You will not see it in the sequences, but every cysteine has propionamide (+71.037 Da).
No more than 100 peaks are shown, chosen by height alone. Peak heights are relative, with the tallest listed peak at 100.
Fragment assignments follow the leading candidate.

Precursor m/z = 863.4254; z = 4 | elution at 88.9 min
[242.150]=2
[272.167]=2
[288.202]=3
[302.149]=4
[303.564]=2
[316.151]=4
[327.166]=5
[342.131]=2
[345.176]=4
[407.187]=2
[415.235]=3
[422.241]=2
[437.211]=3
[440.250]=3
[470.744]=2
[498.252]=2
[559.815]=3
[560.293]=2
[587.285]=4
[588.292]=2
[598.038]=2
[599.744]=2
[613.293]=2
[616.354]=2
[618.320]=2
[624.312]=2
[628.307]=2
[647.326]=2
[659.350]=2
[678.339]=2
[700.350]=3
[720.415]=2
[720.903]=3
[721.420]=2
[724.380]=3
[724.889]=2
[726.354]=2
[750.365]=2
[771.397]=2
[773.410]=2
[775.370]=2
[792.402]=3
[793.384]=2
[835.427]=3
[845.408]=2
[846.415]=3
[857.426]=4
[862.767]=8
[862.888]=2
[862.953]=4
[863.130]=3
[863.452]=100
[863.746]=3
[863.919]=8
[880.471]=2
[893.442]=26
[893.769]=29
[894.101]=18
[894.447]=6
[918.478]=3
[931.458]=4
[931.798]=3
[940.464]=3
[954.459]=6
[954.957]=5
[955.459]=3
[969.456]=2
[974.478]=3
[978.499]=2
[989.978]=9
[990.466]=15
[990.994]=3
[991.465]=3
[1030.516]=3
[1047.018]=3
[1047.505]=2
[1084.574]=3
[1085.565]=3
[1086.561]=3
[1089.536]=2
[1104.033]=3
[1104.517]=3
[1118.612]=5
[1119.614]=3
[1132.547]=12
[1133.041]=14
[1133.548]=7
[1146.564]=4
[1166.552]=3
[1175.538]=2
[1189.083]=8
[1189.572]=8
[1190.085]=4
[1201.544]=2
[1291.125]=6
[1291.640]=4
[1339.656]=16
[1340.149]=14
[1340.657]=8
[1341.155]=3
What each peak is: PGF internal (302.149), LSD internal (316.151), b4-H2O+ (327.166), b4+ (345.176), LPGF internal (415.235), b5-H2O+ (440.250), y10++ (559.815), PGFLGD internal (587.285), PGFLGD internal M+1 (588.292), y13++ (724.380), b8+ (773.410), y15++ (846.415), y25+++ (893.442), y25+++ M+1 (893.769), y25+++ M+2 (894.101), y17++ (954.459), y17++ M+1 (954.957), y17++ M+2 (955.459), y18++ (989.978), y20++ (1104.033), y10+ (1118.612), y10+ M+1 (1119.614), y21++ (1132.547), y21++ M+1 (1133.041), y21++ M+2 (1133.548), y22++ (1189.083), y24++ (1291.125), y25++ (1339.656), y25++ M+1 (1340.149), y25++ M+2 (1340.657), y25++ M+3 (1341.155)
Candidate: GSVTLSDLPGFLGDLASEEDSIEKDKEEAAISK (fairly high)
PTMs: none | Chemical formula: C148H240N36O58 | Monoisotopic mass: 3449.6937 Da | Explained intensity: 43% | Bonds covered: 11 of 32 | From protein: TSC complex subunit 1 (TSC1, A0AAA9SWW0) | Protein's organism: Bos taurus | Precursor neutral mass: 3449.672 Da | Order not shown by the fragments: G1-T4, L5-L8, G10-F11, D14-L15, S17-E18, E19-D20, S21-E23, K24-K33

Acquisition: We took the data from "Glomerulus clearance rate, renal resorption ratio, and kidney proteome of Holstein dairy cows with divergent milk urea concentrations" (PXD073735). In terms of species, the sample is from Bos taurus. Sample details: strain: German Holstein; material: kidney cortex and medulla; medium: total mixed ration, 15% crude protein. Protein digestion was performed with trypsin. Acquisition was done on Q Exactive HF.